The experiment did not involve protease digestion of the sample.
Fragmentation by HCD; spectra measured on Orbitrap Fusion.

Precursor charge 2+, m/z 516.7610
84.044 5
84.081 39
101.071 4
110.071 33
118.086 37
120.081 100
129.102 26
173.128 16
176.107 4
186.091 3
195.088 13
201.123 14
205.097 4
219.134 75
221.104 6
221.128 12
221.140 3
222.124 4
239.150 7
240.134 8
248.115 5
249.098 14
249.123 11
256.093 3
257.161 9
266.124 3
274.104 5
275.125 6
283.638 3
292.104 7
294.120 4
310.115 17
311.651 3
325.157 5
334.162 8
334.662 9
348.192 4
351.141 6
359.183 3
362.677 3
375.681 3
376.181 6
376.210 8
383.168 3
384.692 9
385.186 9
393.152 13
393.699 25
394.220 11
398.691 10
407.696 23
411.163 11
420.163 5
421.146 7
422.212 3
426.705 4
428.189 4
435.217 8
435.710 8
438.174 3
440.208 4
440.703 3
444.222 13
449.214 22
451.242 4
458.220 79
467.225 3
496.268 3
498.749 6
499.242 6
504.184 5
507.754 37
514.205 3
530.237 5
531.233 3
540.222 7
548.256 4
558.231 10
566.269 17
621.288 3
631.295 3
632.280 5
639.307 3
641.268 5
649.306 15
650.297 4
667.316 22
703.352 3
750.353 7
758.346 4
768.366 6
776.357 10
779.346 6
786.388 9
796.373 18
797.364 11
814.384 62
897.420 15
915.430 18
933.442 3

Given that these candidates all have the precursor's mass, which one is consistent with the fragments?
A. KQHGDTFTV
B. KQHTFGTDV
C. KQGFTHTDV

Answer: A, KQHGDTFTV.

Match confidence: firm
Annotation: 118.086 (y1), 219.134 (y2), 776.357 (y7), 257.161 (b2), 394.220 (b3), 451.242 (b4), 566.269 (b5), 283.638 (b5++), 667.316 (b6), 334.162 (b6++), 814.384 (b7), 407.696 (b7++), 915.430 (b8), 458.220 (b8++), 201.123 (y2-H2O), 348.192 (y3-H2O), 621.288 (y6-H2O), 758.346 (y7-H2O), 239.150 (b2-H2O), 240.134 (b2-NH3), 376.210 (b3-H2O), 548.256 (b5-H2O), 275.125 (b5-NH3++), 649.306 (b6-H2O), 325.157 (b6-H2O++), 796.373 (b7-H2O), 797.364 (b7-NH3), 398.691 (b7-H2O++), 897.420 (b8-H2O), 449.214 (b8-H2O++), 786.388 (a7), 507.754 (p-H2O++), 195.088 (internal HG), 221.128 (internal TF-CO), 249.123 (internal TF), 256.093 (internal GDT-H2O), 266.124 (internal QH), 274.104 (internal GDT), 310.115 (internal HGD), 411.163 (internal HGDT), 438.174 (internal QHGD), 84.044 (Imm-Q-NH3), 84.081 (Imm-K-NH3), 101.071 (Imm-Q), 110.071 (Imm-H), 120.081 (Imm-F)